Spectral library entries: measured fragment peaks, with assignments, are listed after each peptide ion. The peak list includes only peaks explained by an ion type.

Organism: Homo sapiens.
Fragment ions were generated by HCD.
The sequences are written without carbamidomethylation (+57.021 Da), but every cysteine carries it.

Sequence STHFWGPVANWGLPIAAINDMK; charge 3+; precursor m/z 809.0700
[120.081]=26 "imm. F"
[129.103]=16 "y1-H2O+"
[147.113]=13 "y1+"
[159.092]=32 "imm. W"
[183.150]=27 "int(LP-CO)"
[211.145]=17 "int(LP)"
[278.154]=11 "y2+"
[282.182]=12 "int(PIA)"
[326.146]=8 "b3+"
[353.219]=11 "int(PIAA)"
[473.215]=10 "b4+"
[486.765]=19 "y9++"
[507.224]=14 "y4+"
[620.306]=13 "y5+"
[659.292]=9 "b5+"
[662.302]=11 "b12-NH3++"
[691.346]=17 "y6+"
[716.315]=12 "b6+"
[762.383]=42 "y7+"
[875.462]=12 "y8+"
[972.521]=100 "y9+"
[1097.516]=14 "b10+"
[1142.632]=12 "y11+"
[1340.618]=9 "b12+"
[1453.702]=8 "b13+"
[1454.713]=9 "b13+ iso1"
Confidence: 0.90

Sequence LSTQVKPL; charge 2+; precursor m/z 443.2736
[173.128]=25 "a2+"
[183.113]=7 "b2-H2O+"
[201.123]=16 "b2+"
[212.103]=15 "int(TQ-H2O)"
[226.154]=5 "int(KP)"
[228.136]=6 "int(QV)"
[228.170]=24 "int(VK)"
[229.154]=100 "y2+"
[230.113]=37 "int(TQ)"
[284.158]=5 "b3-H2O+"
[299.135]=5 "int(STQ-H2O)"
[317.146]=8 "int(STQ)"
[329.182]=22 "int(TQV)"
[334.210]=5 "y6-H2O++"
[357.249]=21 "y3+"
[368.720]=9 "b7-H2O++"
[416.214]=15 "int(STQV)"
[456.318]=21 "y4+"
[567.351]=16 "y5-NH3+"
[584.374]=7 "y5+"
[685.424]=9 "y6+"
[772.460]=6 "y7+"
Confidence: 0.99

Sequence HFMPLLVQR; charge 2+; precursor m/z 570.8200
[110.072]=76 "imm. H"
[120.081]=49 "imm. F"
[175.119]=32 "y1+"
[228.134]=13 "int(VQ)"
[257.138]=49 "a2+"
[285.134]=67 "b2+"
[324.228]=8 "int(PLL)"
[398.165]=71 "b3-H2O+"
[402.245]=32 "y3+"
[515.330]=38 "y4+"
[628.417]=10 "y5+"
[725.465]=92 "y6+"
[856.508]=100 "y7+"
[1003.572]=46 "y8+"
Confidence: 0.99